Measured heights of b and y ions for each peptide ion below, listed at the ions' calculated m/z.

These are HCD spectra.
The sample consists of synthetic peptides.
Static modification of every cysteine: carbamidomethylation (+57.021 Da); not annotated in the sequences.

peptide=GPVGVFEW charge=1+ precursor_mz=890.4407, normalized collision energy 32
311.1714(100%) (b4), 410.2398(72%) (b5)
254.1499(69%) (b3), 155.0815(47%) (b2)
205.0972(35%) (y1), 334.1397(29%) (y2)
557.3082(24%) (b6), 686.3508(18%) (b7)
481.2082(13%) (y3), 833.4192(3%) (y7)

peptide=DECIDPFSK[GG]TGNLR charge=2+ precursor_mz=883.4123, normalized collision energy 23
1133.6062(100%) (y9), 1248.6332(56%) (y10)
405.1075(48%) (b3), 633.2184(33%) (b5)
761.3776(27%) (y12^2), 567.3067(25%) (y9^2)
889.4850(20%) (y7), 560.3151(15%) (y5)
518.1915(13%) (b4), 624.8202(11%) (y10^2)
825.8989(11%) (y13^2), 1361.7172(11%) (y11)
459.2674(9%) (y4), 802.4530(8%) (y6)
877.3397(7%) (b7), 1036.5535(7%) (y8)
175.1190(6%) (y1), 681.3622(6%) (y11^2)
288.2030(5%) (y2), 1206.5095(5%) (b9)
964.3717(4%) (b8), 245.0768(3%) (b2)
1307.5573(3%) (b10)

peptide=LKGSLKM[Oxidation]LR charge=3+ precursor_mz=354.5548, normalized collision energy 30
474.7866(100%) (y8^2), 410.7391(98%) (y7^2)
563.3334(57%) (y4), 435.2384(51%) (y3)
820.4709(32%) (y7), 288.2030(31%) (y2)
175.1190(28%) (y1), 242.1863(19%) (b2)
282.1703(19%) (y4^2), 338.7124(17%) (y5^2)
382.2284(17%) (y6^2), 676.4174(11%) (y5)
250.1656(10%) (b5^2), 386.2398(10%) (b4)
763.4495(6%) (y6)

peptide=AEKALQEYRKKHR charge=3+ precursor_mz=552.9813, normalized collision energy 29
664.8809(100%) (y10^2), 728.9284(66%) (y11^2)
629.3624(41%) (y9^2), 444.2697(20%) (y6^2)
572.8203(18%) (y8^2), 201.0870(12%) (b2)
175.1190(11%) (y1), 400.2191(8%) (b4)
508.7910(5%) (y7^2), 741.9124(4%) (b12^2)
770.4043(4%) (b7), 793.4497(4%) (y12^2)
329.1819(3%) (b3), 513.3031(3%) (b5)
545.2880(2%) (b9^2), 568.3678(2%) (y4)
673.3830(1%) (b11^2)

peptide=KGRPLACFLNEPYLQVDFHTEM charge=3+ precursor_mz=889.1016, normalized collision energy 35
643.8373(100%) (b11^2), 465.7525(93%) (b8^2)
579.3160(86%) (b10^2), 517.2075(80%) (y4)
522.2946(63%) (b9^2), 930.4978(55%) (b8)
1286.6674(52%) (b11), 392.2184(50%) (b7^2)
664.2759(49%) (y5), 779.3029(43%) (y6)
1043.5819(43%) (b9), 342.2248(36%) (b3)
878.3713(36%) (y7), 1379.6300(32%) (y11)
623.3987(31%) (b6), 1119.5139(30%) (y9)
1157.6248(30%) (b10), 690.3187(29%) (y11^2)
1006.4299(26%) (y8), 773.8954(20%) (b13^2)
552.3616(18%) (b5), 150.0583(17%) (y1)
783.4294(17%) (b7), 380.1486(15%) (y3)
1001.5144(15%) (b17^2), 830.4374(12%) (b14^2)
1282.5773(10%) (y10), 279.1009(6%) (y2)
894.4667(6%) (b15^2)

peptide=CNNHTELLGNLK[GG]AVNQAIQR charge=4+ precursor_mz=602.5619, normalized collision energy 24
713.3997(100%) (y12^2), 598.2968(77%) (b15^3)
487.2987(74%) (y4), 869.3571(74%) (b7)
416.2616(60%) (y3), 729.4002(57%) (y6)
571.3254(53%) (y9^2), 615.3573(39%) (y5)
435.1822(38%) (b7^2), 769.9417(33%) (y13^2)
577.2564(31%) (b10^2), 491.7242(29%) (b8^2)
899.5057(29%) (y8), 303.1775(27%) (y2)
828.4686(27%) (y7), 633.7984(26%) (b11^2)
684.8890(25%) (y11^2), 756.2729(25%) (b6)
627.8675(23%) (y10^2), 982.4411(22%) (b8)
378.6401(21%) (b6^2), 839.9201(21%) (b14^2)
790.3859(18%) (b13^2), 520.2349(17%) (b9^2)
896.9416(15%) (b15^2), 640.9830(13%) (b16^3)
754.8674(13%) (b12^2), 365.2037(12%) (y6^2)
1039.4625(11%) (b9), 175.1190(10%) (y1)
826.4838(10%) (y14^2), 1153.5055(9%) (b10)
414.7379(6%) (y7^2), 560.2825(6%) (b14^3)
664.6620(6%) (b17^3), 996.4894(6%) (b17^2)
1266.5896(6%) (b11), 450.2565(5%) (y8^2)
503.5807(5%) (b12^3), 526.1827(5%) (b4)
960.9709(5%) (b16^2), 208.6344(4%) (y3^2)
308.1823(4%) (y5^2), 711.7223(4%) (y18^3)
275.0808(3%) (b2), 314.1188(3%) (b5^2)
513.6302(3%) (y13^3)

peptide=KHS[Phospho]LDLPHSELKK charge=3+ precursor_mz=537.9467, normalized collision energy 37
147.1128(100%) (y1), 604.3665(64%) (y5)
838.4781(61%) (y7), 266.1612(56%) (b2)
419.7427(39%) (y7^2), 741.4254(36%) (y6)
275.2078(25%) (y2), 371.2163(22%) (y6^2)
388.2918(19%) (y3), 217.0834(17%) (b3^2)
476.2847(17%) (y8^2), 661.2705(17%) (b5)
774.3546(17%) (b6), 517.3344(11%) (y4)
331.1389(8%) (b5^2), 504.7368(8%) (b8^2)
951.5622(8%) (y8), 387.6809(6%) (b6^2)
533.7982(6%) (y9^2), 612.7740(6%) (b10^2)
1066.5891(6%) (y9), 436.2073(3%) (b7^2)
871.4073(3%) (b7)

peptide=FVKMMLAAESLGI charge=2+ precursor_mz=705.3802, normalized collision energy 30
189.1234(100%) (y2), 821.4412(74%) (b7)
1108.5530(68%) (b10), 892.4783(60%) (b8)
511.2641(44%) (b9^2), 750.4041(44%) (b6)
302.2074(36%) (y3), 132.1019(34%) (y1)
1021.5209(31%) (b9), 247.1441(25%) (b2)
446.7428(24%) (b8^2), 637.3200(24%) (b5)
554.7801(22%) (b10^2), 1163.6163(21%) (y11)
389.2395(18%) (y4), 506.2795(15%) (b4)
411.2242(13%) (b7^2), 589.3192(13%) (y6)
1221.6370(13%) (b11), 1278.6584(12%) (b12)
375.2391(9%) (b3), 639.8329(7%) (b12^2)
773.4404(7%) (y8), 660.3563(5%) (y7)

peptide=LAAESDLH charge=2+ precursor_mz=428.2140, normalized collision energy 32
156.0768(100%) (y1), 185.1284(42%) (b2)
671.2995(37%) (y6), 269.1608(35%) (y2)
742.3366(26%) (y7), 471.2198(23%) (y4)
600.2624(14%) (y5), 384.1878(9%) (y3)
256.1656(5%) (b3), 587.2672(2%) (b6)

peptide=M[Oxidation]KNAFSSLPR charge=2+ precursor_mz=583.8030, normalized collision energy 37
891.4683(100%) (y8), 777.4254(65%) (y7)
706.3882(48%) (y6), 559.3198(45%) (y5)
272.1717(24%) (y2), 276.1376(22%) (b2)
472.2878(13%) (y4), 175.1190(10%) (y1)
390.1806(10%) (b3), 510.2853(7%) (y9^2)
1019.5632(7%) (y9), 385.2558(6%) (y3)
461.2177(3%) (b4)

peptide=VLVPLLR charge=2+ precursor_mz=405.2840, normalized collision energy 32
498.3398(100%) (y4), 213.1598(60%) (b2)
597.4083(44%) (y5), 249.6736(21%) (y4^2)
175.1190(14%) (y1), 710.4923(12%) (y6)
401.2871(6%) (y3), 288.2030(4%) (y2)